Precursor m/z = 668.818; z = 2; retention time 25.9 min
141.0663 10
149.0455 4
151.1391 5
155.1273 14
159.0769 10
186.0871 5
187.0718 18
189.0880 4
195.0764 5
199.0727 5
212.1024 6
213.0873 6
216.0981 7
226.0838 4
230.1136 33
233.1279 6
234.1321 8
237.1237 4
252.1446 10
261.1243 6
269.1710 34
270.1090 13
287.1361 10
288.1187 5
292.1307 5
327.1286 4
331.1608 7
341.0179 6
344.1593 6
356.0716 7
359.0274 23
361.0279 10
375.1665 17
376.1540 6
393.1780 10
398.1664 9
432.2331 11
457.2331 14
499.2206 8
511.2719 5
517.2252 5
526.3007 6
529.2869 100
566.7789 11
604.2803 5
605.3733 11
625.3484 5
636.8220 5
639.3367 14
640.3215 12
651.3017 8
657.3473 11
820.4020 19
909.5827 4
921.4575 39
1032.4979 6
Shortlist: {"ADTQTYQPYNK[+8.0142]": "99%"}
Formula: C52[13C]6H85N13[15N]2O21 | Theoretical neutral mass: 1335.6186 Da | Share of listed intensity explained: 66% | Taxon: Homo sapiens | Neutral mass: 1335.621 Da | Stretches of unproven order: A1-D2
Annotation: y1 155.13; a2 159.08; b2 187.07; int. TQ-H2O 212.10; int. TQ 230.11; int. PY-CO 233.13; y2-NH3 252.14; int. PY 261.12; y2 269.17; b3-H2O 270.11; b3 288.12; int. YQ 292.13; int. TQT 331.16; int. PYN 375.17; int. QTY 393.18; b4-H2O 398.17; y3 432.23; b5-H2O 499.22; b5 517.23; y4 529.29; y9-H2O^2 566.78; y5-NH3 640.32; y5 657.35; y6 820.40; y7 921.46; y8-NH3 1032.50

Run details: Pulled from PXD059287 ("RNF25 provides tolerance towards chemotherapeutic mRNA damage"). Sample species: Homo sapiens. Conditions of this sample: strain: HAP1; material: cells; dose: 5 µM; time: 4 hours; extract: diGly (ubiquitin remnant) peptide enrichment. Protein digestion was performed with trypsin. Precursors were fragmented using HCD; instrument: Q Exactive Plus.